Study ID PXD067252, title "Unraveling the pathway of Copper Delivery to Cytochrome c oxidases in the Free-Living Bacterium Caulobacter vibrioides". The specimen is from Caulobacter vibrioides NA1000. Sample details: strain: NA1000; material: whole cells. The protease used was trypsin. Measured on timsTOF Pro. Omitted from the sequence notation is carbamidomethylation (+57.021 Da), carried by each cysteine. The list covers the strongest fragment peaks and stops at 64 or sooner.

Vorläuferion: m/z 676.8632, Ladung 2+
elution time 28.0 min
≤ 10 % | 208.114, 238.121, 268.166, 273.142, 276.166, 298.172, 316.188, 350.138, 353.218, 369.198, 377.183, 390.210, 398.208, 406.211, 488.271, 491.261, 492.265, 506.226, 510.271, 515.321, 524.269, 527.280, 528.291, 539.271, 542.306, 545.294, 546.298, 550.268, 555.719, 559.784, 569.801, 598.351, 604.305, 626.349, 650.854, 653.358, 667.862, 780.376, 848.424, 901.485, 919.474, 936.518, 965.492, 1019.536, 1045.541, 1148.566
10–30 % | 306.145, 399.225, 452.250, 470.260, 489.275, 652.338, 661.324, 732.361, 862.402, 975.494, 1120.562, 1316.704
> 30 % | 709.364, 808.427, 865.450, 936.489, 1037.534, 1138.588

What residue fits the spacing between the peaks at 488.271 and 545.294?
The gap amounts to 57.023; the matching residue is glycine (G) at residue mass 57.021.

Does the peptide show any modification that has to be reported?
Nope.

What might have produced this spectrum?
{"TLTTAGVGYVQSR": "confident"}

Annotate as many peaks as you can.
390.210 (y3+), 489.275 (y4+), 652.338 (y5+), 709.364 (y6+), 808.427 (y7+), 865.450 (y8+), 936.489 (y9+), 1037.534 (y10+), 1138.588 (y11+), 569.801 (y11++), 626.349 (y12++), 316.188 (b3+), 488.271 (b5+), 545.294 (b6+), 848.424 (y8-NH3+), 919.474 (y9-NH3+), 1019.536 (y10-H2O+), 510.271 (y10-H2O++), 1120.562 (y11-H2O+), 298.172 (b3-H2O+), 399.225 (b4-H2O+), 470.260 (b5-H2O+), 527.280 (b6-H2O+), 667.862 (precursor-H2O++)
Another precursor seems to contribute: SFAAIEAGQAETR/2 at m/z 675.84, with 276.166 (y2+), 306.145 (b3+), 377.183 (b4+), 604.305 (y5+), 661.324 (y6+), 732.361 (y7+)